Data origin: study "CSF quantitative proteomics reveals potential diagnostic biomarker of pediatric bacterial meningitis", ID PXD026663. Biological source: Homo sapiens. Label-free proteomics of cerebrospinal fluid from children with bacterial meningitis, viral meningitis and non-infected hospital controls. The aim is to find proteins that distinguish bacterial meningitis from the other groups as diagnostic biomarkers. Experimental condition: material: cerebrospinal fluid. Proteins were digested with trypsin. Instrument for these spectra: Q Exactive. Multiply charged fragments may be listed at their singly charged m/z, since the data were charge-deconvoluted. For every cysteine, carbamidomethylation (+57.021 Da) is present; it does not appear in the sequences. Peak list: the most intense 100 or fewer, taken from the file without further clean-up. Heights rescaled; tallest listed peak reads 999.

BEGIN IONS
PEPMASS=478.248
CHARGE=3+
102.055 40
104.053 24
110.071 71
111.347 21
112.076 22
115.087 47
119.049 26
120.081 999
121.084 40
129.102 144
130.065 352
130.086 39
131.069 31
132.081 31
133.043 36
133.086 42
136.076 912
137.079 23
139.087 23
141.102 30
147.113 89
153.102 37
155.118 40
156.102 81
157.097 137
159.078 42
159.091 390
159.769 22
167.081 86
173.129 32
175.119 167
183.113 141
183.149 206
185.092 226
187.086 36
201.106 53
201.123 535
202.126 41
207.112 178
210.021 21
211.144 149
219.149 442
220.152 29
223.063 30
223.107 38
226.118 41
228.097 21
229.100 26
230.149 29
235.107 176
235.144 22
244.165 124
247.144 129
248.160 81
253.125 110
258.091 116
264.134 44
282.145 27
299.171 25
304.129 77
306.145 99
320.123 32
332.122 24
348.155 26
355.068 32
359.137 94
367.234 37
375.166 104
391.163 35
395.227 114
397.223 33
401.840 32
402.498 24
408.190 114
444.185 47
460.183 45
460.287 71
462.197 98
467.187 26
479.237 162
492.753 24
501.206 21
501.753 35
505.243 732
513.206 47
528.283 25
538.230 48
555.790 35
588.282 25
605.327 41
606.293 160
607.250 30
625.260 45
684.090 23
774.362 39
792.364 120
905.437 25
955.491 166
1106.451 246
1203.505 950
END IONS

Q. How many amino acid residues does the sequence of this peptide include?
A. The peptide has 12 residues.

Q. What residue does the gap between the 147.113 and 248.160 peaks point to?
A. Gap 101.047: threonine (T), residue mass 101.048.

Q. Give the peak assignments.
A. 120.081 is imm. F, 121.084 is imm. F isotope, 129.102 is y1-H2O, 130.086 is y1-NH3, 133.043 is imm. C(cam), 147.113 is y1, 159.091 is imm. W, 219.149 is a2, 220.152 is a2 isotope, 230.149 is y2-H2O, 247.144 is b2, 248.160 is y2, 253.125 is y4++, 264.134 is int. PSP-H2O, 282.145 is int. PSP, 359.137 is int. TPC, 391.163 is y3-NH3, 395.227 is int. PSPL, 397.223 is int. PLW, 408.190 is y3, 460.183 is int. TPCT, 492.753 is y8-H2O++, 501.753 is y8++, 505.243 is y4, 528.283 is b5, 588.282 is y5-H2O, 606.293 is y5, 774.362 is y6-H2O, 792.364 is y6

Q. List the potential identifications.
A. VFPSPLWTPCTK 99%

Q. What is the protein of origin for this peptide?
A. Prepronociceptin (PNOC, Q13519), residues 52 to 63.

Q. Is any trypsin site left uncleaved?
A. Missed sites: 0.